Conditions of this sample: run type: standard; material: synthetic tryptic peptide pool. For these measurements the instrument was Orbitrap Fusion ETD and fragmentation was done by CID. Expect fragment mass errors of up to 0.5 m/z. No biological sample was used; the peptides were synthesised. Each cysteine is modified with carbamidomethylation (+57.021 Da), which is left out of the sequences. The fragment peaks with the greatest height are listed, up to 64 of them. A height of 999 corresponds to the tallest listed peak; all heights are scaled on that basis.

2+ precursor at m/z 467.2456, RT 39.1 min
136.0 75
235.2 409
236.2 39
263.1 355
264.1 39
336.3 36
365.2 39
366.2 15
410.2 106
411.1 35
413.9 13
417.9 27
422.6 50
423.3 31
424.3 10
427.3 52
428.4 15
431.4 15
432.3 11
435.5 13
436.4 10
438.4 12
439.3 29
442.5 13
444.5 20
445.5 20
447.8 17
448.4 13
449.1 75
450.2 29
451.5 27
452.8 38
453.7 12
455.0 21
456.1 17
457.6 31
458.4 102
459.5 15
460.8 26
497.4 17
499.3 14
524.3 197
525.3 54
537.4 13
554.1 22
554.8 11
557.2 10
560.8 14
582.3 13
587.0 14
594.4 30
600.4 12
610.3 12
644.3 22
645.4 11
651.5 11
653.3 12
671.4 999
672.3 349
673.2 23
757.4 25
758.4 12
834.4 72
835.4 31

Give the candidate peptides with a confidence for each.
VYFPHLSA
Reliability: firm, 99%
Runners-up: none found

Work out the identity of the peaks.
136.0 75 Imm-Y
235.2 409 a2+
236.2 39 none
263.1 355 b2+
264.1 39 none
336.3 36 y6++
365.2 39 none
366.2 15 none
410.2 106 b3+
411.1 35 b3+ iso1
413.9 13 none
417.9 27 none
422.6 50 none
423.3 31 none
424.3 10 none
427.3 52 y4+
428.4 15 y4+ iso1
431.4 15 none
432.3 11 none
435.5 13 none
436.4 10 none
438.4 12 none
439.3 29 none
442.5 13 none
444.5 20 none
445.5 20 none
447.8 17 none
448.4 13 none
449.1 75 none
450.2 29 none
451.5 27 none
452.8 38 none
453.7 12 none
455.0 21 none
456.1 17 none
457.6 31 none
458.4 102 precursor-H2O++
459.5 15 none
460.8 26 none
497.4 17 none
499.3 14 none
524.3 197 y5+
525.3 54 y5+ iso1
537.4 13 none
554.1 22 none
554.8 11 none
557.2 10 none
560.8 14 none
582.3 13 none
587.0 14 none
594.4 30 none
600.4 12 none
610.3 12 none
644.3 22 b5+
645.4 11 b5+ iso1
651.5 11 none
653.3 12 none
671.4 999 y6+
672.3 349 y6+ iso1
673.2 23 none
757.4 25 b6+
758.4 12 b6+ iso1
834.4 72 y7+
835.4 31 y7+ iso1